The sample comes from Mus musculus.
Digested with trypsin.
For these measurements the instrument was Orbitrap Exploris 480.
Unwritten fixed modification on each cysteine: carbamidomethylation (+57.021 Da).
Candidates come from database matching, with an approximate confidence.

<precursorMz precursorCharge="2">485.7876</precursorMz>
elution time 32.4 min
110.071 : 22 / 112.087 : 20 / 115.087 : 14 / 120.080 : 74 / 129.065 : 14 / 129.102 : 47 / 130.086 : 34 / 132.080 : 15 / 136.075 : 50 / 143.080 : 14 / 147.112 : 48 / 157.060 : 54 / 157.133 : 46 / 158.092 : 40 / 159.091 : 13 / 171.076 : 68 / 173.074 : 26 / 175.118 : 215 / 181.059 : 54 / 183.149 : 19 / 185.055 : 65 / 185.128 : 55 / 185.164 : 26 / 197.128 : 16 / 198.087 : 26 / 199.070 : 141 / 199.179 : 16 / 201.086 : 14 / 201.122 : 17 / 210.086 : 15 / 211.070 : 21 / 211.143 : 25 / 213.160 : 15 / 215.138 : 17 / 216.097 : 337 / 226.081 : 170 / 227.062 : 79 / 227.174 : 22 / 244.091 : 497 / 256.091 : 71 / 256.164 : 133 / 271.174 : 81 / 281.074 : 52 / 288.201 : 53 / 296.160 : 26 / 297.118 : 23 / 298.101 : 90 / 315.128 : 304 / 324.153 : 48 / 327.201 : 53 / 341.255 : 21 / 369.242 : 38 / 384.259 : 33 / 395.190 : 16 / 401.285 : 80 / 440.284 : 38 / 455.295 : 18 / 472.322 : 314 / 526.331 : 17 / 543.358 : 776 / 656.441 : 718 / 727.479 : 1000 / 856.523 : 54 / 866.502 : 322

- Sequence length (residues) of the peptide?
  The peptide has 9 residues.

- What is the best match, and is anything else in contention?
  NEALAALLR
Confidence in the match: almost certain, 99%

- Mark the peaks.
  112.09 imm(R-17) | 115.09 int(AA-28) | 143.08 int(AA) | 157.13 int(AL-28) | 158.09 y_1-17 | 175.12 y_1 | 185.13 int(AL) | 199.18 int(LL-28) | 201.09 int(EA) | 216.10 a_2 | 226.08 b_2-18 | 227.06 b_2-17 | 227.17 int(LL) | 244.09 b_2 | 256.16 int(ALA) | 271.17 y_2-17 | 288.20 y_2 | 297.12 b_3-18 | 298.10 b_3-17 | 315.13 b_3 | 327.20 int(ALAA) | 384.26 y_3-17 | 401.29 y_3 | 455.30 y_4-17 | 472.32 y_4 | 526.33 y_5-17 | 543.36 y_5 | 656.44 y_6 | 727.48 y_7 | 856.52 y_8

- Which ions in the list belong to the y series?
  y1, y2, y3, y4, y5, y6, y7 and y8.

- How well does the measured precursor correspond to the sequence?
  Using the theoretical m/z of 485.7876, one obtains an error of -0.1 ppm.

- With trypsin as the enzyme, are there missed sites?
  The peptide contains none.

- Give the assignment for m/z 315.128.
  The ion b_3 gives the peak at m/z 315.128; it corresponds to the first 3 residues (NEA), charge 1+.